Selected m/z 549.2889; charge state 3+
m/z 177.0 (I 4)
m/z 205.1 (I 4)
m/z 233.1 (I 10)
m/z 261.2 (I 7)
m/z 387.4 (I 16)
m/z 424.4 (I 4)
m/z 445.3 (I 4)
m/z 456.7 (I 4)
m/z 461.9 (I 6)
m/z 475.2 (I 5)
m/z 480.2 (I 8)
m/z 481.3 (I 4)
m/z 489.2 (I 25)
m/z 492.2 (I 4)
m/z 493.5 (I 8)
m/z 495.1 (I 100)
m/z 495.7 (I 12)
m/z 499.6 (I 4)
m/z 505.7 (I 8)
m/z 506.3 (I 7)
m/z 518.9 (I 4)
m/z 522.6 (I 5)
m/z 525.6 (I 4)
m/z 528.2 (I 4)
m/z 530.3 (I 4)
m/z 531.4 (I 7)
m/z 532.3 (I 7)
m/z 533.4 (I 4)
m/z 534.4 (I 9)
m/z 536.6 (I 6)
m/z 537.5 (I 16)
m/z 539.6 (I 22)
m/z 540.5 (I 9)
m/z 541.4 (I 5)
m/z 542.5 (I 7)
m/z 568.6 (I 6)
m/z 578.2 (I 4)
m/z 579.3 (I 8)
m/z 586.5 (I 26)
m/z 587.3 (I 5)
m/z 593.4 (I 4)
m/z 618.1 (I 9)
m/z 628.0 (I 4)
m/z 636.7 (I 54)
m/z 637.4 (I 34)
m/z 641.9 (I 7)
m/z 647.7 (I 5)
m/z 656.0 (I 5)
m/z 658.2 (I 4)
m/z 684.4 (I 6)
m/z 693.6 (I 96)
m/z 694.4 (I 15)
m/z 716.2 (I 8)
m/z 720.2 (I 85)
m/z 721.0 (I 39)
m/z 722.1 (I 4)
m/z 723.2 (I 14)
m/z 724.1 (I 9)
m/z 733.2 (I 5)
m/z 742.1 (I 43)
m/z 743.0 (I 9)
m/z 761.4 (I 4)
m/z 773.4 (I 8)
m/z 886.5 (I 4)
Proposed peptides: {"YPLTWVIHGVSMSR": "99%"}
Formula: C76H116N20O19S; Precursor error: +0.1 ppm; Explained intensity: 46%; Backbone bonds with an ion: 8 of 13; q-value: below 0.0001; Measured neutral mass: 1644.845 Da; Order not shown by the fragments: L3-T4, H8-G9, S11-R14
Ion assignments: y4 = 480.2 | y5 = 579.3 | y7 = 773.4 | y7^2+ = 387.4 | y8 = 886.5 | y9^2+ = 493.5 | y10^2+ = 586.5 | y12^2+ = 693.6 | y13^2+ = 742.1 | y13^3+ = 495.1 | b2 = 261.2 | b4 = 475.2 | b9^2+ = 534.4 | a2 = 233.1 | y11^2+ or y6 = 636.7

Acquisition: Sample species: Magallana gigas. Recorded for this sample: material: gill mitochondria; extract: phosphoprotein-enriched mitochondrial proteins. Enzyme: trypsin. Fragment masses are of low resolution, good to about 0.5 m/z.